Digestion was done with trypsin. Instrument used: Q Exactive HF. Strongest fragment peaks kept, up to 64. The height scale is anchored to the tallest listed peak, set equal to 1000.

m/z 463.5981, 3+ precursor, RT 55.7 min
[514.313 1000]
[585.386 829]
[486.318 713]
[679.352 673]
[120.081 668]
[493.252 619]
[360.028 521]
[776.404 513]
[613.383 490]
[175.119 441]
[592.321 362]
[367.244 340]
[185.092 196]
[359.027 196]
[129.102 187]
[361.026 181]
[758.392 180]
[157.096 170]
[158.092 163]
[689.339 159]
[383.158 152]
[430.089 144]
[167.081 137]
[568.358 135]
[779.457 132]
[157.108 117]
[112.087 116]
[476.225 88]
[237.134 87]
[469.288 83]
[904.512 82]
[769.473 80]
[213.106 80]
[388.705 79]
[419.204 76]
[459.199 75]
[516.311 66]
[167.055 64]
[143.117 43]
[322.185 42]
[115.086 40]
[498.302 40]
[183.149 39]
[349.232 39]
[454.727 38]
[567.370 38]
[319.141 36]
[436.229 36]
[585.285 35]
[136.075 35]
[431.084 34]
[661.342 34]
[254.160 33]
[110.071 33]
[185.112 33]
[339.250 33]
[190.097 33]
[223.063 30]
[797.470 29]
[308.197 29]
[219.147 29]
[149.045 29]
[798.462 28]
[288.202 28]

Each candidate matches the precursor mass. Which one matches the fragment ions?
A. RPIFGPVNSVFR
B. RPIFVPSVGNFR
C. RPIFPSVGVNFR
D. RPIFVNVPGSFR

The answer is RPIFVPSVGNFR, option B. Series b and y, matched ions: 5 for A, 13 for B, 8 for C and 8 for D.

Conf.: 99%
Explained peaks:
* 112.087 = imm. R-NH3
* 120.081 = imm. F
* 129.102 = int(VG-CO)
* 157.096 = int(VG)
* 157.108 = y1-H2O+
* 158.092 = y1-NH3+
* 167.081 = int(PS-H2O)
* 175.119 = y1+
* 185.092 = int(PS)
* 237.134 = b2-NH3+
* 254.160 = b2+
* 319.141 = int(GNF)
* 322.185 = y2+
* 339.250 = a3+
* 349.232 = b3-H2O+
* 367.244 = b3+
* 388.705 = y7++
* 419.204 = y3-NH3+
* 436.229 = y3+
* 476.225 = y4-NH3+
* 486.318 = a4+
* 493.252 = y4+
* 514.313 = b4+
* 585.386 = a5+
* 592.321 = y5+
* 613.383 = b5+
* 661.342 = y6-H2O+
* 679.352 = y6+
* 758.392 = y7-H2O+
* 769.473 = a7+
* 776.404 = y7+
* 779.457 = b7-H2O+
* 797.470 = b7+